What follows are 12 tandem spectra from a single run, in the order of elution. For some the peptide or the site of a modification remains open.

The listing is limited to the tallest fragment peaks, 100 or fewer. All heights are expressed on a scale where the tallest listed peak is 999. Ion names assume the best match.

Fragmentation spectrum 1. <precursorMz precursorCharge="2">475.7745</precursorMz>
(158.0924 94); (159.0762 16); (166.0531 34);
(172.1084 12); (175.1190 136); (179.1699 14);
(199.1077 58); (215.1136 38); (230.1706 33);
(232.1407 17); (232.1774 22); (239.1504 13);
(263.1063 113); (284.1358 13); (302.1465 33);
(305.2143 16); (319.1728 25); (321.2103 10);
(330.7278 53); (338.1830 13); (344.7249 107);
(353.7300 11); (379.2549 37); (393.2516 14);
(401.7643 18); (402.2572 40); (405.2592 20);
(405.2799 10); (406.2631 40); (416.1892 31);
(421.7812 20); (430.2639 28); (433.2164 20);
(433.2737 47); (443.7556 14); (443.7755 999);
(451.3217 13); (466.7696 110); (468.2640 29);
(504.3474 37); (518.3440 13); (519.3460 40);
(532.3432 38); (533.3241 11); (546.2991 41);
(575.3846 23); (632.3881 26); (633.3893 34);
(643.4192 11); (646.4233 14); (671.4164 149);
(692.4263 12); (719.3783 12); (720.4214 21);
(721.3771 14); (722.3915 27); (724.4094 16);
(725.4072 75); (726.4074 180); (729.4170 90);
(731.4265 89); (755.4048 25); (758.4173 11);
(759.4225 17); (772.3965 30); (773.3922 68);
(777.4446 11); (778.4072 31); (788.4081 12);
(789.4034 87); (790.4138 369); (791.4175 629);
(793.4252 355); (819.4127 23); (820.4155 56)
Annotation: none
Peptide matches: no confident match

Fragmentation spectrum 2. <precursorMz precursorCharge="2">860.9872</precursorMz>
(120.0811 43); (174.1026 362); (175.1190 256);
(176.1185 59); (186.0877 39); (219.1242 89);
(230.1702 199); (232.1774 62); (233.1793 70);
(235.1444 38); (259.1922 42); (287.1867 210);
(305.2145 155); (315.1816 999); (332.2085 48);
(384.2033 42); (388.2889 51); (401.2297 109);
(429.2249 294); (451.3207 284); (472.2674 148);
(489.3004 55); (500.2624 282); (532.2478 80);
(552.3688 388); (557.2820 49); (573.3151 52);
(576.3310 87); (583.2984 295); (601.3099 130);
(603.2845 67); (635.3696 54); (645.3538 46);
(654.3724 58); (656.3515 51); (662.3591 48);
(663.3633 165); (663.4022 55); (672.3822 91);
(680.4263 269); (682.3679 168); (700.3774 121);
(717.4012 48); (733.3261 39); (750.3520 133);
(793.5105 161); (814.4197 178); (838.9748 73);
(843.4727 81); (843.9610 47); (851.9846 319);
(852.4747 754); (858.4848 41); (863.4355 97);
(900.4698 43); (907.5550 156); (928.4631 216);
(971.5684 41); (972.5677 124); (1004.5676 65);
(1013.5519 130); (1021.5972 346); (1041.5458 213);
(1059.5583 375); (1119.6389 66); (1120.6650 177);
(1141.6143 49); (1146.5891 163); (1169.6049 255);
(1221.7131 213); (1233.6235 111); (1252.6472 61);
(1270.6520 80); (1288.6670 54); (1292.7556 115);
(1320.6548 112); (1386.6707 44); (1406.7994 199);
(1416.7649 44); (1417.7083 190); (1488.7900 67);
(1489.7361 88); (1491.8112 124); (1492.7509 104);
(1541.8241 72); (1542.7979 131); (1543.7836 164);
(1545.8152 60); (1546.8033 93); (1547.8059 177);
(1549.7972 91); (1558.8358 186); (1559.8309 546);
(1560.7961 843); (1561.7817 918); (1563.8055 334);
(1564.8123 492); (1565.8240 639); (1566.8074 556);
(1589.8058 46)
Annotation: none
Peptide matches: no confident match

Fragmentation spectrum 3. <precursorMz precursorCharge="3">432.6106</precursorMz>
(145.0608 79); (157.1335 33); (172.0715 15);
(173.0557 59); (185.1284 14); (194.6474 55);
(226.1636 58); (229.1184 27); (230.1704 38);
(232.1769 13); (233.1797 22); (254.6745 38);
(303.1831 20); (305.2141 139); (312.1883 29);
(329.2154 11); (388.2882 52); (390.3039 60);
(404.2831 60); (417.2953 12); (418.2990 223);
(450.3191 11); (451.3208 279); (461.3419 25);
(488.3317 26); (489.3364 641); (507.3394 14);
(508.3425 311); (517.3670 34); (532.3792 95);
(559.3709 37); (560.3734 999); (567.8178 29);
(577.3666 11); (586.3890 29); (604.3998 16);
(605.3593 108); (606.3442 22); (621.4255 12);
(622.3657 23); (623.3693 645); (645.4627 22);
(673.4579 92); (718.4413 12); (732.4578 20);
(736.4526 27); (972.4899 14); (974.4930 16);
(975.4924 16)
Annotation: none
Peptide matches: unknown

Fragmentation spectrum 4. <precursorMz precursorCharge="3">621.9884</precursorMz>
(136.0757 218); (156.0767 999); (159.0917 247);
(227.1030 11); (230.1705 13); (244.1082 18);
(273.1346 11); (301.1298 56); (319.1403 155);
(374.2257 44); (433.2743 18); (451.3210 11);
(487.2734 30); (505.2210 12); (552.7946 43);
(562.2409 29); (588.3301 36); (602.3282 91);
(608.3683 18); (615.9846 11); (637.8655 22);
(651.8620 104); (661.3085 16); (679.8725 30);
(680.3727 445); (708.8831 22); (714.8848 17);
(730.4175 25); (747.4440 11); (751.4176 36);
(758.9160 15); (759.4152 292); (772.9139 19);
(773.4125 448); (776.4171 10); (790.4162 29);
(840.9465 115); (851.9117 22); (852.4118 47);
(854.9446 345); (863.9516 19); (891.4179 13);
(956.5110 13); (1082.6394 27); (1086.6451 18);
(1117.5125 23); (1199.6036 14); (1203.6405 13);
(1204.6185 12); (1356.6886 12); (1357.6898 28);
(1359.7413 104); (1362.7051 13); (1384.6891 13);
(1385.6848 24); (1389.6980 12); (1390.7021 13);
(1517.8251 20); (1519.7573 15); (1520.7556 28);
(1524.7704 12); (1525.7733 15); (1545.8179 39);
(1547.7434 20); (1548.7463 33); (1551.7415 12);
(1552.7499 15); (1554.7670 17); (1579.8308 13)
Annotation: none
Peptide matches: no confident match

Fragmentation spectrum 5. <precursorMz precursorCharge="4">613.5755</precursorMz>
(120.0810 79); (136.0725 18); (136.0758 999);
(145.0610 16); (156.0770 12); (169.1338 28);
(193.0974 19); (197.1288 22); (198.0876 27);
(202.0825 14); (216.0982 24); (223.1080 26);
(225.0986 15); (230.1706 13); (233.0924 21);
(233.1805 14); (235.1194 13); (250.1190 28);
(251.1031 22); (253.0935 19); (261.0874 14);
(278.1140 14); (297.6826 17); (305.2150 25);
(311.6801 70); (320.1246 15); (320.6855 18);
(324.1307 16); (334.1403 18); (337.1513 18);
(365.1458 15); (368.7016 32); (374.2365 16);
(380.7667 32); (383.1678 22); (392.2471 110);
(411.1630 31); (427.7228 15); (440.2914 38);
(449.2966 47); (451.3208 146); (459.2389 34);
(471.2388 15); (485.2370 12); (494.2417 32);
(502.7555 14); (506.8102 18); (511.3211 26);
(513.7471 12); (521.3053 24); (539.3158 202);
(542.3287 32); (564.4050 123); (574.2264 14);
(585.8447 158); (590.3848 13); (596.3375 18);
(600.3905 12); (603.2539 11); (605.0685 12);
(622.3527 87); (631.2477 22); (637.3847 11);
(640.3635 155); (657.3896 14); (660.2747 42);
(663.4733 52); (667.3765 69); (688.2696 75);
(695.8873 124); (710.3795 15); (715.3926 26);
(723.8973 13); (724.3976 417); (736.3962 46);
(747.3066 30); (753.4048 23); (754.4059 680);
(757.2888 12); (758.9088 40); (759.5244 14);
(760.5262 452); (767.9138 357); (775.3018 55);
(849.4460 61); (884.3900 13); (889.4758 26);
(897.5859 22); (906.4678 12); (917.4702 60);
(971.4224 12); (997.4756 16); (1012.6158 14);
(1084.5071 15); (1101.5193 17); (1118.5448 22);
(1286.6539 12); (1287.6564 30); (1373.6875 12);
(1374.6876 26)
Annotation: 451.3208 -> y1; 564.4050 -> y2; 663.4733 -> y3; 760.5262 -> y4; 380.7667 -> y4++; 897.5859 -> y5; 449.2966 -> y5++; 1012.6158 -> y6; 506.8102 -> y6++; 542.3287 -> y7++; 585.8447 -> y8++; 667.3765 -> y9++; 695.8873 -> y10++; 724.3976 -> y11++; 767.9138 -> y12++; 849.4460 -> y13++; 906.4678 -> y14++; 392.2471 -> b1; 539.3158 -> b2; 640.3635 -> b3; 754.4059 -> b4; 917.4702 -> b5; 1118.5448 -> b8; 715.3926 -> y11-H2O++; 758.9088 -> y12-H2O++; 521.3053 -> b2-H2O; 622.3527 -> b3-H2O; 736.3962 -> b4-H2O; 1101.5193 -> b8-NH3; 511.3211 -> a2; 889.4758 -> a5; 145.0610 -> int. SG; 169.1338 -> int. PV-CO; 197.1288 -> int. PV; 198.0876 -> int. TN-H2O; 202.0825 -> int. SGG; 216.0982 -> int. TN; 223.1080 -> int. YS-CO; 225.0986 -> int. DH-CO; 233.0924 -> int. YS-H2O; 235.1194 -> int. HP; 250.1190 -> int. NY-CO; 251.1031 -> int. YS; 253.0935 -> int. DH; 278.1140 -> int. NY; 324.1307 -> int. ADH; 365.1458 -> int. NYS; 411.1630 -> int. SADH; 120.0810 -> imm F; 136.0758 -> imm Y; 305.2150 -> whole tag
Peptide matches:
1. (+304.21)-SFTNYSGGYSADHPVIK(+304.21) (near certain)
Chemical formula: C99[13C]14H169N23[15N]4O33; Precursor error: +0.1 ppm; Bonds covered: 16 of 16; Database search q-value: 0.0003

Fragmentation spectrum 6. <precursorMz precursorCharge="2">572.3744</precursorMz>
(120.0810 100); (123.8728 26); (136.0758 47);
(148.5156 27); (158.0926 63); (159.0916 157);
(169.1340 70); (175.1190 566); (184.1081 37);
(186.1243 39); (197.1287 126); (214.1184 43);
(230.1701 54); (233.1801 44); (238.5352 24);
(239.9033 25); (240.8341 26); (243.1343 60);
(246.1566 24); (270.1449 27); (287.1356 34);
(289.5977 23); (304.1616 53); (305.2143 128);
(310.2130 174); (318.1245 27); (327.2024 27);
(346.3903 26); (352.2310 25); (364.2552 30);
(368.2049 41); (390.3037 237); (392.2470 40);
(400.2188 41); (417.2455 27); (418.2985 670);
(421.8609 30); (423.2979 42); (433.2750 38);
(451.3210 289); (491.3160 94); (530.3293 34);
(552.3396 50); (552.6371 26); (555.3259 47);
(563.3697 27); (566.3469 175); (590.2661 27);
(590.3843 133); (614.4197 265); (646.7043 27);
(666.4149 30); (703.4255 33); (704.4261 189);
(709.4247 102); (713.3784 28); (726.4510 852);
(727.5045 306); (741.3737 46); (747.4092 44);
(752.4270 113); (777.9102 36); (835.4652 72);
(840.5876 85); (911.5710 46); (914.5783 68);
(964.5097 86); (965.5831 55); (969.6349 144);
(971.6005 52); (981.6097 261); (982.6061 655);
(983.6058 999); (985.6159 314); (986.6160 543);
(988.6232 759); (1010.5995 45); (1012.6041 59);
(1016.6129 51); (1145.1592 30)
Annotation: 175.1190 -> y1; 304.1616 -> y2; 417.2455 -> y3; 530.3293 -> y4; 726.4510 -> y6; 418.2985 -> b1; 614.4197 -> b3; 727.5045 -> b4; 840.5876 -> b5; 969.6349 -> b6; 158.0926 -> y1-NH3; 287.1356 -> y2-NH3; 400.2188 -> y3-NH3; 709.4247 -> y6-NH3; 390.3037 -> a1; 563.3697 -> precursor-H2O++; 310.2130 -> int. PVI; 423.2979 -> int. PVII; 552.3396 -> int. PVIIE; 305.2143 -> whole tag
Peptide matches:
1. (+304.21)-IPVIIER (toss-up)
Further peaks fit a co-eluting peptide: (+304.21)-SVVNMEWDK(+304.21) (3+), giving 451.3210 -> y1; 491.3160 -> b2; 566.3469 -> y2; 590.3843 -> b3; 704.4261 -> b4; 752.4270 -> y3; 835.4652 -> b5; 964.5097 -> b6

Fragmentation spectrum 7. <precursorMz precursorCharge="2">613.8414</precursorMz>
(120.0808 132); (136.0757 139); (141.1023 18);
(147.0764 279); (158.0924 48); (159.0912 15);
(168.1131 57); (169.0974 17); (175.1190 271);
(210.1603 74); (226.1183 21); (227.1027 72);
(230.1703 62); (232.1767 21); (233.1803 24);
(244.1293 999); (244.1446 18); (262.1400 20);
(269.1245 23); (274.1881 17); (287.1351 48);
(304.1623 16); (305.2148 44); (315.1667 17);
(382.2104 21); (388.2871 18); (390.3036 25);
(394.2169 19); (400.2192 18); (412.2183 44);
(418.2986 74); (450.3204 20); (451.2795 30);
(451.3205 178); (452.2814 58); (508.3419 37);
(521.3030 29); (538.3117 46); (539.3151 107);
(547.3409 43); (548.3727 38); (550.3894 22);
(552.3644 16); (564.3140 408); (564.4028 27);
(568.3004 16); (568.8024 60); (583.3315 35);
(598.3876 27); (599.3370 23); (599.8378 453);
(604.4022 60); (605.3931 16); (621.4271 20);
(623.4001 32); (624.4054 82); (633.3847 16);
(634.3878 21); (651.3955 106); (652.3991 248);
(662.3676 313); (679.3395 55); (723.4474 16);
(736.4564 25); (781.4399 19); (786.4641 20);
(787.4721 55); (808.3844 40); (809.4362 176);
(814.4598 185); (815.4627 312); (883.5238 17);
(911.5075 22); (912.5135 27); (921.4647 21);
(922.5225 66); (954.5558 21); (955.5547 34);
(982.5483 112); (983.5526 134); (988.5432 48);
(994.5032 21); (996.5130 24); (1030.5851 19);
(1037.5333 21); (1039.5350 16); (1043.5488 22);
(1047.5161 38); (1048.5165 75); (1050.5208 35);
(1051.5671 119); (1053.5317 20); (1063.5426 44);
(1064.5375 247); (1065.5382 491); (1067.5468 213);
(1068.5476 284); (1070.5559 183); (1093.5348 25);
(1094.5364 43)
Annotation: none
Peptide matches: unidentified

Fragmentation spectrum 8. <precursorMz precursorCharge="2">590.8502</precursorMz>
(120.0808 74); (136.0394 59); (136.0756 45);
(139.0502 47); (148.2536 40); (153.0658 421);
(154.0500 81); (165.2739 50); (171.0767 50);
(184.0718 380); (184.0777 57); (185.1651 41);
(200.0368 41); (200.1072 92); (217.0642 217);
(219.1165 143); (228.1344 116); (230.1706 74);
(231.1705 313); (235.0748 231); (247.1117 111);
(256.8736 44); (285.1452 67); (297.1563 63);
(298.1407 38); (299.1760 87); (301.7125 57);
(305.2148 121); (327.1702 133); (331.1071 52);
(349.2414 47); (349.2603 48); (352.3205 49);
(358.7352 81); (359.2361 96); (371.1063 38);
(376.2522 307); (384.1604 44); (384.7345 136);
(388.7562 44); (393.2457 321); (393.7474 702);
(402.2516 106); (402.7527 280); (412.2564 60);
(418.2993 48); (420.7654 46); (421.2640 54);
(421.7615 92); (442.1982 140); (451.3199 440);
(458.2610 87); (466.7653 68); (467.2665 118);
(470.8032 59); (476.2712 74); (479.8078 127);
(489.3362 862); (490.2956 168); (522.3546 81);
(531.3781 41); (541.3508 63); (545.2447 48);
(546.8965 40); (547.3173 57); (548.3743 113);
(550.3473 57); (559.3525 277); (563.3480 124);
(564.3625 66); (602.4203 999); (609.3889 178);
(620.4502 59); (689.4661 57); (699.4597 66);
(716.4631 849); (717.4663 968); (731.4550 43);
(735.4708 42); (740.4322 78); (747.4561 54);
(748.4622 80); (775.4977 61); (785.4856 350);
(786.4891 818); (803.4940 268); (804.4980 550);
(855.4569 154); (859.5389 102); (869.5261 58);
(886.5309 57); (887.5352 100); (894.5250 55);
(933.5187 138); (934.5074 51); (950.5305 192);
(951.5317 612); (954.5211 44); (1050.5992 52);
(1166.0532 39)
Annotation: none
Peptide matches: none found

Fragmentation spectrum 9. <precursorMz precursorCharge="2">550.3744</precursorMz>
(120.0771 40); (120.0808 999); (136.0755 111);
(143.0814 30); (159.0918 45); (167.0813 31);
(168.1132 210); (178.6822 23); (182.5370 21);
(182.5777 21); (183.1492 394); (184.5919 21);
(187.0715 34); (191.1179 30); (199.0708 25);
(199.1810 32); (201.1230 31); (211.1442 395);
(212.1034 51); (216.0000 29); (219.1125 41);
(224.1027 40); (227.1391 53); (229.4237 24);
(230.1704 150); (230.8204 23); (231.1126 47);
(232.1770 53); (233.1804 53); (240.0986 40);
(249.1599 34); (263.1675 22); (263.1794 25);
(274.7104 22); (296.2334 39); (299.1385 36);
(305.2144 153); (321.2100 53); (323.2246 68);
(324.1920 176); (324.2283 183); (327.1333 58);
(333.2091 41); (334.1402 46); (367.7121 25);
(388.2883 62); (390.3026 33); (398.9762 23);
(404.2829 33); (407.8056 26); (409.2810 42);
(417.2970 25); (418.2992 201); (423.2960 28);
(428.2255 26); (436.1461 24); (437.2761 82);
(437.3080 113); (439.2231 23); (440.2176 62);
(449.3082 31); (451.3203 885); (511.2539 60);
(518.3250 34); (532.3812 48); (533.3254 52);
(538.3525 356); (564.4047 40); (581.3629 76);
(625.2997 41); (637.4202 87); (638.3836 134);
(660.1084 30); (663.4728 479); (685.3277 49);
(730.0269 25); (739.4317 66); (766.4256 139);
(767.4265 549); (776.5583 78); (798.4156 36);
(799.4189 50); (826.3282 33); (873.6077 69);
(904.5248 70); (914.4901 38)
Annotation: 451.3203 -> y1; 663.4728 -> y3; 776.5583 -> y4; 873.6077 -> y5; 437.3080 -> y5++; 227.1391 -> b2; 324.1920 -> b3; 437.2761 -> b4; 532.3812 -> y2-H2O; 409.2810 -> a4; 324.2283 -> int. LPI; 423.2960 -> int. PIIV; 305.2144 -> whole tag
Peptide matches:
1. (+42.01)-ALPIIVK(+304.21) (long shot)

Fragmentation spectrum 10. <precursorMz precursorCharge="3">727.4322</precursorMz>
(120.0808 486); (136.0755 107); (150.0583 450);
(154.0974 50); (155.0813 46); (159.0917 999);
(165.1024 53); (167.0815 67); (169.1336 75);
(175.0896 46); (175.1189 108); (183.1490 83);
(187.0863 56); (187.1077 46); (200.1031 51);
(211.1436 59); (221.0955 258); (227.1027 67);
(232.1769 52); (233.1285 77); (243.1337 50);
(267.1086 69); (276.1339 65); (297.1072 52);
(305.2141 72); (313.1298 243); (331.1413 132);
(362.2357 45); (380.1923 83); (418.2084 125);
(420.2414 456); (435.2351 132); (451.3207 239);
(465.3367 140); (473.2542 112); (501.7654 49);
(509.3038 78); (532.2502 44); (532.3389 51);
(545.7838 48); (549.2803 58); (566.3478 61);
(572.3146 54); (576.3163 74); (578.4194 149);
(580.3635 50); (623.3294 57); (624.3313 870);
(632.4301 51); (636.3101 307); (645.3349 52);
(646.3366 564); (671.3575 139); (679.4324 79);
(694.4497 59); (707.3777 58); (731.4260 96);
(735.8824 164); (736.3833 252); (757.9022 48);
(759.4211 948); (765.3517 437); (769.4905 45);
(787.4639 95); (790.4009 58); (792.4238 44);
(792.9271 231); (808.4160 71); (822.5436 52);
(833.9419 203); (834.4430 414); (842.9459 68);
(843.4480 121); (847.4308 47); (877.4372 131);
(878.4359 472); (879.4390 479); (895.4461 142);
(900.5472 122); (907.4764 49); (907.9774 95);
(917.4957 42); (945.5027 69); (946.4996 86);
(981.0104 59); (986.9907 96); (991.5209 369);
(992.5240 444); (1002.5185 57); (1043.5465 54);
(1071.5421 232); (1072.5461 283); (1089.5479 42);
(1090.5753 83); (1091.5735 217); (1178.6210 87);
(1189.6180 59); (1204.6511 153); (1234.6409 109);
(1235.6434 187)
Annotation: none
Peptide matches: unknown
Some peaks fit a peptide that may have been co-isolated: (+304.21)-DPELWGSVLLESNPYR (3+), giving 175.1189 -> y1; 435.2351 -> y3; 549.2803 -> y4; 636.3101 -> y5; 646.3366 -> b3; 759.4211 -> b4; 765.3517 -> y6; 878.4359 -> y7; 945.5027 -> b5; 991.5209 -> y8; 1002.5185 -> b6; 1089.5479 -> b7; 1234.6409 -> y11

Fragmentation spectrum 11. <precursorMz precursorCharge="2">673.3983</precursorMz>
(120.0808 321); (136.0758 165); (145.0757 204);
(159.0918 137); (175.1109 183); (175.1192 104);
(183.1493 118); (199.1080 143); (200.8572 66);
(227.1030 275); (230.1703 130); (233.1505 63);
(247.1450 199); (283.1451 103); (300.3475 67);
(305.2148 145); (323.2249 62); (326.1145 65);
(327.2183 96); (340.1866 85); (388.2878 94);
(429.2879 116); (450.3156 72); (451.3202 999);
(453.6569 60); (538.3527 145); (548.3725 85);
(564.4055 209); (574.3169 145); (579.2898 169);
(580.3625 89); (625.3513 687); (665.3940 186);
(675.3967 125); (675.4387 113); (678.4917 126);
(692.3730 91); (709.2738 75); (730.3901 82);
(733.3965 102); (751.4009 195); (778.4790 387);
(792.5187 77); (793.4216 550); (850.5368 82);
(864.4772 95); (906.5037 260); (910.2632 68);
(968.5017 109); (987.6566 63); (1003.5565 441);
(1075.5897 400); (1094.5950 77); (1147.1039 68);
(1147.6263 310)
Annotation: none
Peptide matches: no confident match

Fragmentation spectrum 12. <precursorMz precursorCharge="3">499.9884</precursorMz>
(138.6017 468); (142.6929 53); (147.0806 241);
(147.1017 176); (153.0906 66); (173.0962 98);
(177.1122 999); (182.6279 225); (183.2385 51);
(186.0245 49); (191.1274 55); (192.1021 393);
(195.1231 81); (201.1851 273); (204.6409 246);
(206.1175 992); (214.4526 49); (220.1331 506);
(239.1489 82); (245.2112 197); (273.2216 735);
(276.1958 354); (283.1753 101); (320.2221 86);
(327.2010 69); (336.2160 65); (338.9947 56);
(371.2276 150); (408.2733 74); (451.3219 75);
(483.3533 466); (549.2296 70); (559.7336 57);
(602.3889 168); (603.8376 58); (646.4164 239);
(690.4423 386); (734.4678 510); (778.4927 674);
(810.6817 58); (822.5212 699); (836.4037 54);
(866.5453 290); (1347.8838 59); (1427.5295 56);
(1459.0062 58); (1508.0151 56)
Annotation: none
Peptide matches: unassigned

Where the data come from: The biological source of the sample is Mus musculus. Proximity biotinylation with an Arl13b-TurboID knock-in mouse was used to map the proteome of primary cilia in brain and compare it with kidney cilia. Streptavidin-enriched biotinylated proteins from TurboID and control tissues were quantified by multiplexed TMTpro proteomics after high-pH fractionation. Sample conditions: extract: streptavidin-enriched biotinylated proteins; fraction: fraction 7. Proteolysis was carried out with trypsin. These are HCD spectra.